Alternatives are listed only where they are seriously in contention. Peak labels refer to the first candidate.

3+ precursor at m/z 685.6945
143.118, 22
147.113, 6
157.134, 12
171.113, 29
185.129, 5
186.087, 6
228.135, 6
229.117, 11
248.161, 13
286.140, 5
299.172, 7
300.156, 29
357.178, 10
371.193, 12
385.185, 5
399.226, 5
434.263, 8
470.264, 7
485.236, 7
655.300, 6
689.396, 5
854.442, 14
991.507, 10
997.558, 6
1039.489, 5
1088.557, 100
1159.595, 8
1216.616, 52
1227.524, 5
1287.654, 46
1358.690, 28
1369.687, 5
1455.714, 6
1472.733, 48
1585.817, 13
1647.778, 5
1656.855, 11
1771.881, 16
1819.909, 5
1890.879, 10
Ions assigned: [(147.113, "y1"), (248.161, "y2"), (434.263, "y4"), (854.442, "y7"), (991.507, "y8"), (1088.557, "y9"), (1159.595, "y10"), (1216.616, "y11"), (1287.654, "y12"), (1358.690, "y13"), (1472.733, "y14"), (1585.817, "y15"), (1656.855, "y16"), (1771.881, "y17"), (171.113, "b2"), (399.226, "b4"), (470.264, "b5"), (1455.714, "y14-NH3"), (143.118, "a2"), (157.134, "AI-CO internal"), (185.129, "AI internal"), (186.087, "NA internal"), (228.135, "IN internal"), (229.117, "ID internal"), (299.172, "AIN internal"), (300.156, "AID internal"), (371.193, "AIDA internal"), (655.300, "PHC[Carbamidomethyl]FL internal")]
ID: VAIDAINAAGAPHC[Carbamidomethyl]FLSVTK - confident
Mods: carbamidomethylation on C14; Theoretical neutral mass: 2054.0619 Da; Precursor error: -0.1 ppm; Share of listed intensity explained: 88%; Neutral mass: 2054.062 Da; Order not fixed by the main ion series: V1-A2, C14-L16, S17-V18

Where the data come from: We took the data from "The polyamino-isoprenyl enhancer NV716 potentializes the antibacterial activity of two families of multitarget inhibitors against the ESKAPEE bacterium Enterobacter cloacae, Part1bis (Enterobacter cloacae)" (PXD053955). The sample is from Enterobacter cloacae. The sample: strain: ATCC 23355; material: cell lysate; extract: streptavidin enrichment of click-labelled proteins. The digest was prepared with trypsin. Instrument used: Q Exactive Plus. Where isotope peaks gave a fragment's charge, it was converted to its singly charged m/z.